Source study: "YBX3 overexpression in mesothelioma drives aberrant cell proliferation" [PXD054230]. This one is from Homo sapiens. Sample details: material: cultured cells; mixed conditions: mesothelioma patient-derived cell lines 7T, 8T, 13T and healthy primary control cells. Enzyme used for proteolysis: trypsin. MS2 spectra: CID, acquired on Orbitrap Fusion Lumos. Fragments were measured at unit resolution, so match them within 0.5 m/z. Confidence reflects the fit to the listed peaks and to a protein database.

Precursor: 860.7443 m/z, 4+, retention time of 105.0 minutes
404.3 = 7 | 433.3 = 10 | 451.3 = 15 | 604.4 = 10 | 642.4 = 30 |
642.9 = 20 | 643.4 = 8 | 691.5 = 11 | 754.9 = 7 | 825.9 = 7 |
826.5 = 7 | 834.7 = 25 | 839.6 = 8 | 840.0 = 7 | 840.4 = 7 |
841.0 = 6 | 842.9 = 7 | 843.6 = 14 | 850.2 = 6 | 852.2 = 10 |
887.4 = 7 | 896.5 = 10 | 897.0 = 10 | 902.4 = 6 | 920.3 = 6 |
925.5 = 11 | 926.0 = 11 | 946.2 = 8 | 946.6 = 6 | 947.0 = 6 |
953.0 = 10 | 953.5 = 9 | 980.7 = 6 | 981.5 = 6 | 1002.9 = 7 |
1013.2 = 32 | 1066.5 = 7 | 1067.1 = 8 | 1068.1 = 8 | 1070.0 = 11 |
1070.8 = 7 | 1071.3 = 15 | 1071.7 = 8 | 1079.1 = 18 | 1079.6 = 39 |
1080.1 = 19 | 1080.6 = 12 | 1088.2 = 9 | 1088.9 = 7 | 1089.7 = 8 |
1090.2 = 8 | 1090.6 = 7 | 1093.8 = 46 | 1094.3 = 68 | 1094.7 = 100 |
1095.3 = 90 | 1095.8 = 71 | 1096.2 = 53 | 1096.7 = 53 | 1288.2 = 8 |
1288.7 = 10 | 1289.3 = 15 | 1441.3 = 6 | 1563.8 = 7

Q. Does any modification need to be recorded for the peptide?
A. Affirmative: a TMTpro tag on the N-terminus, carbamidomethylation on C5, a TMTpro tag on K6 and a TMTpro tag on K22.

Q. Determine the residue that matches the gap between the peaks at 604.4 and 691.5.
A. Delta = 87.1; match: serine (S) (residue mass 87.0).

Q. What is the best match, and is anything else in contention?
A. [TMTpro]-VAESC[Carbamidomethyl]K[TMTpro]PGAGLLLVETLLDEEK[TMTpro]R
Confidence in the match: near certain
Also possible: none in contention

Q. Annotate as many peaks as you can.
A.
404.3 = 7 [b1] | 433.3 = 10 [y4++] | 451.3 = 15 [unassigned] | 604.4 = 10 [b3] | 642.4 = 30 [b6++] |
642.9 = 20 [unassigned] | 643.4 = 8 [unassigned] | 691.5 = 11 [b4] | 754.9 = 7 [b9++] | 825.9 = 7 [unassigned] |
826.5 = 7 [unassigned] | 834.7 = 25 [unassigned] | 839.6 = 8 [unassigned] | 840.0 = 7 [b11++] | 840.4 = 7 [unassigned] |
841.0 = 6 [unassigned] | 842.9 = 7 [unassigned] | 843.6 = 14 [unassigned] | 850.2 = 6 [unassigned] | 852.2 = 10 [unassigned] |
887.4 = 7 [unassigned] | 896.5 = 10 [b12++] | 897.0 = 10 [unassigned] | 902.4 = 6 [unassigned] | 920.3 = 6 [unassigned] |
925.5 = 11 [unassigned] | 926.0 = 11 [unassigned] | 946.2 = 8 [y20+++] | 946.6 = 6 [unassigned] | 947.0 = 6 [unassigned] |
953.0 = 10 [b13++] | 953.5 = 9 [unassigned] | 980.7 = 6 [y5] | 981.5 = 6 [unassigned] | 1002.9 = 7 [b14++] |
1013.2 = 32 [y22+++] | 1066.5 = 7 [unassigned] | 1067.1 = 8 [b15++] | 1068.1 = 8 [unassigned] | 1070.0 = 11 [unassigned] |
1070.8 = 7 [unassigned] | 1071.3 = 15 [unassigned] | 1071.7 = 8 [unassigned] | 1079.1 = 18 [y17++] | 1079.6 = 39 [unassigned] |
1080.1 = 19 [unassigned] | 1080.6 = 12 [unassigned] | 1088.2 = 9 [unassigned] | 1088.9 = 7 [unassigned] | 1089.7 = 8 [unassigned] |
1090.2 = 8 [unassigned] | 1090.6 = 7 [unassigned] | 1093.8 = 46 [y6] | 1094.3 = 68 [unassigned] | 1094.7 = 100 [unassigned] |
1095.3 = 90 [unassigned] | 1095.8 = 71 [unassigned] | 1096.2 = 53 [unassigned] | 1096.7 = 53 [unassigned] | 1288.2 = 8 [b19++] |
1288.7 = 10 [unassigned] | 1289.3 = 15 [unassigned] | 1441.3 = 6 [unassigned] | 1563.8 = 7 [unassigned]

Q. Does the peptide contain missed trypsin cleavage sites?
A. The sequence shows 1: after K22.

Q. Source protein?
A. Probable bifunctional dTTP/UTP pyrophosphatase/methyltransferase protein (ASMTL, O95671), residues 542 to 564.

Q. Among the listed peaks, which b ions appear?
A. b1, b3, b4, b6, b9, b11, b12, b13, b14, b15 and b19.